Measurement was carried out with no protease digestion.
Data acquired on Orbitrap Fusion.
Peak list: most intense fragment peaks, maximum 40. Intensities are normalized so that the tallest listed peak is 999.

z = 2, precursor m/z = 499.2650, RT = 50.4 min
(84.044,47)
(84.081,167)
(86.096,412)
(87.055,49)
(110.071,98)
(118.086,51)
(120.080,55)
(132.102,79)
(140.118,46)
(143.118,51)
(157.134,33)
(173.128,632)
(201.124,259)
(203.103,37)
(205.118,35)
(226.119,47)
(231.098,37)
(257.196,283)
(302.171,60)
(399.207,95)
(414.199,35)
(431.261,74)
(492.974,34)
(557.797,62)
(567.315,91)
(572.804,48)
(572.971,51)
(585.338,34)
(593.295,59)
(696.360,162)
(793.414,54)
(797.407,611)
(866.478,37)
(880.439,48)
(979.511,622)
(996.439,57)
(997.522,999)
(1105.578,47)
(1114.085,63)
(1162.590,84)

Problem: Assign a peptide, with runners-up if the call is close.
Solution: SLTESKFSV, probability 0.99

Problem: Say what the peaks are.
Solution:
ion	m/z
imm E-H2O	84.044
imm K-NH3	84.081
imm L/I	86.096
y1	118.086
imm F	120.080
a2	173.128
b2	201.124
internal TE-CO	203.103
y2	205.118
internal TE	231.098
b3	302.171
y7(2+)	399.207
y5	567.315
y6	696.360
b7	793.414
y7	797.407
b8	880.439
parent	997.522

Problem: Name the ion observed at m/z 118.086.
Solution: m/z 118.086, ion y1, the last residue (V), charge 1+.

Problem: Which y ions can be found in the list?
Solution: y1, y2, y5, y6 and y7.

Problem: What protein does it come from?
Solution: Tyrosine-protein kinase JAK2 (JAK2, O60674), residues 1025 to 1033.